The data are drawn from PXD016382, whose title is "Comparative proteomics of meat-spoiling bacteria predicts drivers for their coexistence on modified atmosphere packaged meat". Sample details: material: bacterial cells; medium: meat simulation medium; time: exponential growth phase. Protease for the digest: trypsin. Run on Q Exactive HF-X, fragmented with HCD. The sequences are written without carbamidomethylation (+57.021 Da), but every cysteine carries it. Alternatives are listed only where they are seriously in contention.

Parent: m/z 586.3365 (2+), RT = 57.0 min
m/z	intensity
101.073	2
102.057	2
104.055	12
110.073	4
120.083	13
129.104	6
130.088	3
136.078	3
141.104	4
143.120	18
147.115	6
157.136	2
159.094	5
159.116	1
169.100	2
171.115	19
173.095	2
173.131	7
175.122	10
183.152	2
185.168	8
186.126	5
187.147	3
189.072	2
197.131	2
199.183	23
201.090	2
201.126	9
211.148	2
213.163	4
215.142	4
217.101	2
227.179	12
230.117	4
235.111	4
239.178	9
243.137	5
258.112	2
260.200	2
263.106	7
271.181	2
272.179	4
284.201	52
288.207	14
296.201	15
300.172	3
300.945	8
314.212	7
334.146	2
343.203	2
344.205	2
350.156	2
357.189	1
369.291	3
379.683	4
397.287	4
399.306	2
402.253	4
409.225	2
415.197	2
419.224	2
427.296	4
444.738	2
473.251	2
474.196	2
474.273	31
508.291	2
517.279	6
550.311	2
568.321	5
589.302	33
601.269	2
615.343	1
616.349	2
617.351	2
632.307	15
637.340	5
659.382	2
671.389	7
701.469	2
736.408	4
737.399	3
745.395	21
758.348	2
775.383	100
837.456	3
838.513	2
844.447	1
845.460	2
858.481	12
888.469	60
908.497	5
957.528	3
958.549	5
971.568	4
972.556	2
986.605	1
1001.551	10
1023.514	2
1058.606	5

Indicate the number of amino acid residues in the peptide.
The peptide is 10 residues long.

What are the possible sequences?
GLIIWDGELR - 0.85; or GLLIWDGELR - 0.15
Leucine and isoleucine cannot be told apart here.

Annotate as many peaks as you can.
- 102.057: imm(E)
- 143.120: a2
- 159.094: imm(W)
- 171.115: b2
- 175.122: y1
- 199.183: internal LI-CO
- 215.142: internal EL-CO
- 227.179: internal LI
- 243.137: internal EL
- 271.181: y2-NH3
- 284.201: b3
- 288.207: y2
- 369.291: a4
- 379.683: y6-NH3^2
- 397.287: b4
- 444.738: y7^2
- 474.273: y4
- 589.302: y5
- 775.383: y6
- 888.469: y7
- 1001.551: y8

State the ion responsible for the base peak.
The peak at m/z 775.383 is assigned to y6, which represents the last 6 residues (WDGELR), charge 1+.

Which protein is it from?
DUF4479 domain-containing protein (MX635_07420, A0AAW8R970, Carnobacterium divergens), residues 153 to 162 (not unique: other genes encoding it, 2).